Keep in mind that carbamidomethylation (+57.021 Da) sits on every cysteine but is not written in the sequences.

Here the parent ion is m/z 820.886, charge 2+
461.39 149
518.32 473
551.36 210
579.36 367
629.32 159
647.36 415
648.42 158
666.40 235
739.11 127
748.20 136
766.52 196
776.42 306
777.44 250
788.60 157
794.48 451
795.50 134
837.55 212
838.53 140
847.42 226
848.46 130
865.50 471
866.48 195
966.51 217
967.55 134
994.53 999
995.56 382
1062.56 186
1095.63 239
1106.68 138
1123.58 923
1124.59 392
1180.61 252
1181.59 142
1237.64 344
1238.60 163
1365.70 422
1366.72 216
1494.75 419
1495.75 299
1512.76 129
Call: RGFAFSQAEEGGQEK, almost certain, 99%
Mods: none
Calculated mass: 1639.7590 Da
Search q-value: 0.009
From protein: Phospholipid-transporting ATPase DRS2 (DRS2, P39524)
Protein positions: 1273-1287
Cleavage: one end was not made by the enzyme
Residues whose order the peaks leave open: R1-F5
Peak identities:
y4	461.39
y5	518.32
a5	551.36
b5	579.36
y6-H2O	629.32
y6	647.36
b6	666.40
y7	776.42
b7	794.48
b7 isotope	795.50
y8	847.42
b8	865.50
b8 isotope	866.48
a9	966.51
b9	994.53
b9 isotope	995.56
y10	1062.56
a10	1095.63
b10	1123.58
b10 isotope	1124.59
b11	1180.61
b11 isotope	1181.59
b12	1237.64
b12 isotope	1238.60
b13	1365.70
b13 isotope	1366.72
b14	1494.75
b14 isotope	1495.75

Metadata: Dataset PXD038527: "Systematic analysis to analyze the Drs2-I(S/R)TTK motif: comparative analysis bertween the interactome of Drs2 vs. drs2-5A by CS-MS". Biological source: Saccharomyces cerevisiae. Experimental condition: material: cells; treatment: DSSO crosslinking 2.5 mM; extract: GFP-Trap pull-down. Proteins were subjected to digestion with trypsin. Data were collected with CID fragmentation on LTQ Orbitrap Velos. Low-resolution MS/MS; allow 0.5 m/z on fragment masses.